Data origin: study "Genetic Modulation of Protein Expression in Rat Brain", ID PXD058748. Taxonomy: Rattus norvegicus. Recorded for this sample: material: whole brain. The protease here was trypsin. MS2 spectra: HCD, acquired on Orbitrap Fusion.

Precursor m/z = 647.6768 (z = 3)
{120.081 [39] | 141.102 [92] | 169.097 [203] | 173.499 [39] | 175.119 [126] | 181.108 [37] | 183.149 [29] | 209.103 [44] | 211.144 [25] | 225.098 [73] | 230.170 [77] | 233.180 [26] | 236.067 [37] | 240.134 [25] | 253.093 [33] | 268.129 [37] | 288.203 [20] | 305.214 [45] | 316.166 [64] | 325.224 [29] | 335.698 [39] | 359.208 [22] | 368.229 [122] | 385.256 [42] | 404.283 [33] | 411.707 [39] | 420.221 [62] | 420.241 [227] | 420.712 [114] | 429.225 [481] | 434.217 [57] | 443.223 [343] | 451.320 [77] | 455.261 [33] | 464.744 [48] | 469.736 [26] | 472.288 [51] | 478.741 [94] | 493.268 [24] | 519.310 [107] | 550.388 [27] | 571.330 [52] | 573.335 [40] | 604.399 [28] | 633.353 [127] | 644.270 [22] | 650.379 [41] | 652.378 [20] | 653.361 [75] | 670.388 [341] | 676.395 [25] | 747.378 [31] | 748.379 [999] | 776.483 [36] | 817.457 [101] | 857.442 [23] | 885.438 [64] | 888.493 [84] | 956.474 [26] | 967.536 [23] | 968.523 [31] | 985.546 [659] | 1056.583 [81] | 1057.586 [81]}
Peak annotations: y1 +R at 175.119 | y2 +L at 288.203 | y3 +P at 385.256 | y4 +S at 472.288 | y5 +T at 573.335 | y6 +P at 670.388 | y6 2+ at 335.698 | y7 +F at 817.457 | y8 +A at 888.493 | y9 +P at 985.546 | y10 +A at 1056.583 | b1 +[+304.2071]-D at 420.241 | b2 +V at 519.310 | b3 +N at 633.353 | b4 +D at 748.379 | b5 +H at 885.438 | b5 2+ at 443.223 | b6 +A at 956.474 | b6 2+ at 478.741 | y3-NH3 at 368.229 | y4-NH3 at 455.261 | y6-H2O at 652.378 | y6-NH3 at 653.361 | y9-H2O at 967.536 | y9-NH3 at 968.523 | b5-H2O 2+ at 434.217 | b6-H2O 2+ at 469.736 | a5 at 857.442 | int. AP-CO at 141.102 | int. AP at 169.097 | int. HA-CO at 181.108 | int. PL-CO at 183.149 | int. HA at 209.103 | int. PL at 211.144 | int. DH-CO at 225.098 | int. APA at 240.134 | int. DH at 253.093 | int. PAF at 316.166 | Imm-F at 120.081 | tag ion at 305.214 | y10 13C at 1057.586
What it could be: {"[+304.2071]-DVNDHAPAFPTSPLR": "99%"}
Modified residues: a TMTpro tag on the N-terminus; Bond coverage: 14 of 14; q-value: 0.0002; Source protein: Protocadherin-16 (Dchs1, D4ACX8); Species: Rattus norvegicus; Precursor neutral mass: 1940.009 Da; Order not fixed by the main ion series: none